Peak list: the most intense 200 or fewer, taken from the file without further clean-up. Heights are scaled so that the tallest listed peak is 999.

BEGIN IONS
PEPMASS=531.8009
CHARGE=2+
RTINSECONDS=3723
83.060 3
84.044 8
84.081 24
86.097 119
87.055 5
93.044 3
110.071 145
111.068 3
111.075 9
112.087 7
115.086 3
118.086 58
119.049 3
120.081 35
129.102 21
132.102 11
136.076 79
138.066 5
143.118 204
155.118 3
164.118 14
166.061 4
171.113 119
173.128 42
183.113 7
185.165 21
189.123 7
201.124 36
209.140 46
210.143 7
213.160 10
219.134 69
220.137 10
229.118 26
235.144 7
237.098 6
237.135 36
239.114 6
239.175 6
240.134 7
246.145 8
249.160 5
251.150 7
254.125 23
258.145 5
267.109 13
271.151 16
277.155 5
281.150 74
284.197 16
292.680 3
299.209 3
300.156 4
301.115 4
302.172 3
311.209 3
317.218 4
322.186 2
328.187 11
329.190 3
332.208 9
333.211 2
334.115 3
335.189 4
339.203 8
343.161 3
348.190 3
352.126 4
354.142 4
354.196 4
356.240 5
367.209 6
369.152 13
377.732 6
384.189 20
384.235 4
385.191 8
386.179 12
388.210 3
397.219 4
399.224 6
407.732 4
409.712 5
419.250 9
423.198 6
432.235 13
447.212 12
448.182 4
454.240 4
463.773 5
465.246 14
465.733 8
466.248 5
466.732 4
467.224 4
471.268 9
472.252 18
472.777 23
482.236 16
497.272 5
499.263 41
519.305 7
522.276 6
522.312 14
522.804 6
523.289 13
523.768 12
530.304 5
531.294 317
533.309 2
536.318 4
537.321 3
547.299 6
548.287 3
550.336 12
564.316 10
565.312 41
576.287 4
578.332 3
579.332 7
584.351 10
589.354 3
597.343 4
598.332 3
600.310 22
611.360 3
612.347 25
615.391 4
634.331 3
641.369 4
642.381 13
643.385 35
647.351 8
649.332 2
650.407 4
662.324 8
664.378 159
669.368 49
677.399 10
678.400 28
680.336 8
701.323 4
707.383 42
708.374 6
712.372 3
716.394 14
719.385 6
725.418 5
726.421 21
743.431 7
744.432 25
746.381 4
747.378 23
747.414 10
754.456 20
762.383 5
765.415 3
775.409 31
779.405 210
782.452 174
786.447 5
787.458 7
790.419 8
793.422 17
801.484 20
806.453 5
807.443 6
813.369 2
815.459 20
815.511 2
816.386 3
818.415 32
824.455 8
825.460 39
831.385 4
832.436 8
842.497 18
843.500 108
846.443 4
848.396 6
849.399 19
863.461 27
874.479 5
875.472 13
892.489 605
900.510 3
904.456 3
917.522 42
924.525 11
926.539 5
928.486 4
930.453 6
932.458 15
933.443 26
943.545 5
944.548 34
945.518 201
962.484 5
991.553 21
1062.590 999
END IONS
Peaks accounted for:
m/z 86.10: immonium L/I
m/z 87.06: immonium N
m/z 112.09: immonium R-NH3
m/z 118.09: y1
m/z 136.08: immonium Y
m/z 143.12: a2
m/z 171.11: b2
m/z 185.17: int(VL-CO)
m/z 201.12: int(LD-CO)
m/z 213.16: int(VL)
m/z 229.12: int(LD)
m/z 249.16: int(IY-CO)
m/z 271.15: int(NR)
m/z 277.16: int(IY)
m/z 281.15: y2
m/z 284.20: b3
m/z 328.19: int(VLD)
m/z 329.19: int(VLD) isotope
m/z 335.19: b6 2+
m/z 343.16: int(LDN)
m/z 384.24: int(NRI)
m/z 386.18: int(DNR)
m/z 399.22: b4
m/z 499.26: int(LDNR)
m/z 523.29: precursor-NH3 2+
m/z 547.30: int(NRIY)
m/z 550.34: y4
m/z 641.37: a6
m/z 647.35: y5-NH3
m/z 664.38: y5
m/z 669.37: b6
m/z 754.46: a7
m/z 762.38: y6-NH3
m/z 779.41: y6
m/z 782.45: b7
m/z 874.48: y7-H2O
m/z 892.49: y7
m/z 917.52: a8
m/z 928.49: b8-NH3
m/z 945.52: b8
m/z 991.55: y8
m/z 1062.59: precursor
Peptide call: AVLDNRIYV - 99%
Mods: none | Precursor error: +0.3 ppm | Bond coverage: 8 of 8 | Protein match: Kelch-like protein 22 (KLHL22, Q53GT1) | Residues: 540-548 | Taxon: Homo sapiens | Measured neutral mass: 1061.587 Da
Apparently also in the isolation window: HVLDVIHEV, 2+, precursor 530.79. Ions: b2 237.14, y3 384.19, b4 465.25, y4 497.27, b5 564.32, b6 677.40, y7 824.46

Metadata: The sample originates from Homo sapiens. The sample: run type: fraction series; strain: SK-N-MC expressing HLA-A*02:01; material: cells; health: Ewing sarcoma; treatment: untreated; extract: HLA class I peptides (bb7.2 immunoprecipitation); fraction: 1. Take into account that no protease digestion was applied to these peptides. Source instrument: Orbitrap Fusion.